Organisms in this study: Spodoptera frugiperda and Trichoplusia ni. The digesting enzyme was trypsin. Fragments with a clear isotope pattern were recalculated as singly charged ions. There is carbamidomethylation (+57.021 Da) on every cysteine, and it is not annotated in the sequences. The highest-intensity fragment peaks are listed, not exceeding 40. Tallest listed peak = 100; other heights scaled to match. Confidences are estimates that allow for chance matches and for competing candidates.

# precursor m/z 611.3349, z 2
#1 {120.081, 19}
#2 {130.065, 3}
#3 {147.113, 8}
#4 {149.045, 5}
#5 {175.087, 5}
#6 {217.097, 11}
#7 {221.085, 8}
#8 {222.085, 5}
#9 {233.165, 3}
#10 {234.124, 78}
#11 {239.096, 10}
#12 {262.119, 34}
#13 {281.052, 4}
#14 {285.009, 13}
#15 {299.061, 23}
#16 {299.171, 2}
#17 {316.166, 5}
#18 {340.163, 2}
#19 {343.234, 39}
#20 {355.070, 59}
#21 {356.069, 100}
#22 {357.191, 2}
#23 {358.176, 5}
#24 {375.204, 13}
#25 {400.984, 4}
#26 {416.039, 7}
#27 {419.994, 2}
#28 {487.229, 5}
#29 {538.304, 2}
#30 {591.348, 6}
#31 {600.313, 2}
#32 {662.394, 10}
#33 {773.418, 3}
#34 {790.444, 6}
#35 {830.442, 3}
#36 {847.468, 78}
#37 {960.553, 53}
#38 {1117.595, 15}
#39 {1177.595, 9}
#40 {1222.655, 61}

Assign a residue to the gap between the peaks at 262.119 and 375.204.
The observed gap, 113.085, agrees with the residue mass of leucine or isoleucine (L/I), 113.084.

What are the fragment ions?
immonium F 120.081 | y1 147.113 | a2 234.124 | b2 262.119 | int(IGQ) 299.171 | y3 343.234 | b3-H2O 357.191 | b3-NH3 358.176 | b3 375.204 | y5 591.348 | y6 662.394 | y7-NH3 773.418 | y7 790.444 | y8-NH3 830.442 | y8 847.468 | y9 960.553

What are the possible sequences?
- NFIGQATFPVK	99%

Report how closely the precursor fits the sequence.
The deviation from the calculated m/z of 611.3350 is -0.1 ppm.